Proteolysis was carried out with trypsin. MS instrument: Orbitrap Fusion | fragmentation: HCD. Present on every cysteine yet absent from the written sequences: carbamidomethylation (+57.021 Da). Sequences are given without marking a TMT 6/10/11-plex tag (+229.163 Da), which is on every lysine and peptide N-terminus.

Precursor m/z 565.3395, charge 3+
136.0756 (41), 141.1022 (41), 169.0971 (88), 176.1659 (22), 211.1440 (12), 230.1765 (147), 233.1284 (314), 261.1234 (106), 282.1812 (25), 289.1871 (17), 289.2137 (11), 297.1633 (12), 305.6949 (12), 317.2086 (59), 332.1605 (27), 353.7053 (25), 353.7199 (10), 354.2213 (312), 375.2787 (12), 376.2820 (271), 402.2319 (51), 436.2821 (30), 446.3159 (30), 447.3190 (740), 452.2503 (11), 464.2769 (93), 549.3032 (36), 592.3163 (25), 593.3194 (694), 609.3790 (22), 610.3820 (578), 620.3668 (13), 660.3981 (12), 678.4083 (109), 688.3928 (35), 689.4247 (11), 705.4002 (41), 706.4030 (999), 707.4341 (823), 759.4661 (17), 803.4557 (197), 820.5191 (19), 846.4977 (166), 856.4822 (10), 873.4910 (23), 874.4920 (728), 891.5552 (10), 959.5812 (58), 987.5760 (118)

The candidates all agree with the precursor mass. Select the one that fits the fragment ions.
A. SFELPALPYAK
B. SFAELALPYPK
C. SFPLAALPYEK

Candidate A.

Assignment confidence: 99%
Peak labels: 376.2820 (y1) | 447.3190 (y2) | 610.3820 (y3) | 305.6949 (y3(2+)) | 707.4341 (y4) | 354.2213 (y4(2+)) | 820.5191 (y5) | 891.5552 (y6) | 317.2086 (b1) | 464.2769 (b2) | 593.3194 (b3) | 706.4030 (b4) | 803.4557 (b5) | 874.4920 (b6) | 987.5760 (b7) | 689.4247 (y4-18) | 688.3928 (b4-18) | 856.4822 (b6-18) | 289.2137 (a1) | 436.2821 (a2) | 678.4083 (a4) | 846.4977 (a6) | 959.5812 (a7) | 141.1022 (int. PA-28) | 169.0971 (int. PA) | 211.1440 (int. LP) | 233.1284 (int. PY-28) | 261.1234 (int. PY) | 282.1812 (int. LPA) | 332.1605 (int. PYA) | 136.0756 (immonium Y)